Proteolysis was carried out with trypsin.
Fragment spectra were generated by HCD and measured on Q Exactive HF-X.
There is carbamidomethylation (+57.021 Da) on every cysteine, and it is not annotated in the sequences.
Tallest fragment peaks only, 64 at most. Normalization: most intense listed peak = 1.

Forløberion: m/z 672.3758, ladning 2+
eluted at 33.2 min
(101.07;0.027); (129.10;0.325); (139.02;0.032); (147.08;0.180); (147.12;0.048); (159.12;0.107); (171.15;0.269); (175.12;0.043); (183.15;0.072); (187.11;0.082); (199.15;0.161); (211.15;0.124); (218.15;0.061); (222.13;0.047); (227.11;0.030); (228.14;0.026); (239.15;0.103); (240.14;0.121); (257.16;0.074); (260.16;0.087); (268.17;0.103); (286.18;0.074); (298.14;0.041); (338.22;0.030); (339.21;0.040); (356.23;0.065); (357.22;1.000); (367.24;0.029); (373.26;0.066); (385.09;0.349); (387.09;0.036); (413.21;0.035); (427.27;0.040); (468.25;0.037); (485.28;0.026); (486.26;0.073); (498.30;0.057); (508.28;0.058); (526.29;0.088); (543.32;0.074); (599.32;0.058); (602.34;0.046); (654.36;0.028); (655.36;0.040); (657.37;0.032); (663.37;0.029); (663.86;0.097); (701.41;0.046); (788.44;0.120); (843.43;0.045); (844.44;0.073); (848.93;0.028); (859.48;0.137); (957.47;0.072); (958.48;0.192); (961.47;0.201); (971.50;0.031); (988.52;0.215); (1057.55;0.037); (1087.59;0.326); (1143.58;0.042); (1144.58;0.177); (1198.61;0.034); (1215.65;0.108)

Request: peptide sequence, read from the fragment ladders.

The precursor, m/z 672.3758 with charge state 2+, has neutral mass 1342.737 Da.

In the y series, reading runs from the C-terminus and begins at water plus a proton (19.018):
y1 175.12: +156.10 = R
y3 373.26: +198.14 = maybe V + V
y5 602.34: +229.08 = a gap, perhaps D + N
y6 701.41: +99.07 = V
y7 788.44: +87.03 = S
y8 859.48: +71.04 = A
y9 988.52: +129.04 = E
y10 1087.59: +99.07 = V
y11 1215.65: +128.06 = Q
MH+ minus the last y ion: 128.09 = K

b series, N-terminal end first, starting from the mass of a proton (1.007):
b2 257.16: +256.15 = a gap, perhaps K + Q
b3 356.23: +99.07 = V
b4 485.28: +129.05 = E
b(n) 971.50: +486.22 = residues not identified by this step
Subtract the last b ion from the whole peptide (MH+, less water): 354.23 = residues not identified by this step

The steps fix KQVEASV<229.08><198.14>R, where a mass stands for residues that they leave open.

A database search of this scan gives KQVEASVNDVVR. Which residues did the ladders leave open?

The gap of 229.08 is ND, calculated 229.070.
The gap of 198.14 is VV, calculated 198.137.
Total: 1342.720 Da calculated, 1342.737 Da from the precursor.

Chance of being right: 0.99
Ions assigned:
y1 175.12
y3 373.26
y5 602.34
y6 701.41
y7 788.44
y8 859.48
y9 988.52
y10 1087.59
y11 1215.65
b2 257.16
b3 356.23
b4 485.28
b9 971.50
y11-NH3 1198.61
y11-H2O²⁺ 599.32
b2-H2O 239.15
b2-NH3 240.14
b3-H2O 338.22
b3-NH3 339.21
b4-NH3 468.25
precursor-H2O²⁺ 663.37
precursor-NH3²⁺ 663.86
imm(Q) 101.07